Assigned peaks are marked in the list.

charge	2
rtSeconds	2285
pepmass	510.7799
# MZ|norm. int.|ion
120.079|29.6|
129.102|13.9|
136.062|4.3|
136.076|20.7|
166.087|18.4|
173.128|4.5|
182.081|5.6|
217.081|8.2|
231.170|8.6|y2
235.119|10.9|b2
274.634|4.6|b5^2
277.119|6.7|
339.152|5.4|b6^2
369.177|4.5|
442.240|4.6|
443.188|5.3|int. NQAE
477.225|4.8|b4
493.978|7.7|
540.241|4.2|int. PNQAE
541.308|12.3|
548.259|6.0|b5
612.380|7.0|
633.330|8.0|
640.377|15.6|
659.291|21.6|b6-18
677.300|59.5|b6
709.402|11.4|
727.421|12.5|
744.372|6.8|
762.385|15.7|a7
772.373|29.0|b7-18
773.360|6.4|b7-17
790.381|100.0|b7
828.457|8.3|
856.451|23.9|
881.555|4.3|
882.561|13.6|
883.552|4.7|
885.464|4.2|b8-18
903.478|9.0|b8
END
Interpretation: HPNQAELIV
Reliability: confident
Elemental formula: C45H73N13O14 | Precursor error: +5.1 ppm | Intensity explained: 53% | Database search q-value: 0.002 | Protein's organism: Homo sapiens | Order taken from the database: H1-P2, N3-Q4

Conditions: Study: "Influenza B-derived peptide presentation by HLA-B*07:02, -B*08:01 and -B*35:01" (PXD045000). Sample: Homo sapiens. The sample: strain: C1R.B*35:01; material: B-lymphoblastoid cells; genotype: transfected with HLA-B*35:01; treatment: uninfected; extract: HLA class I peptides immunopurified with W6/32 antibody; fraction: pool 7. The peptides under study were measured in the absence of a protease digestion step. These spectra were measured on Q Exactive.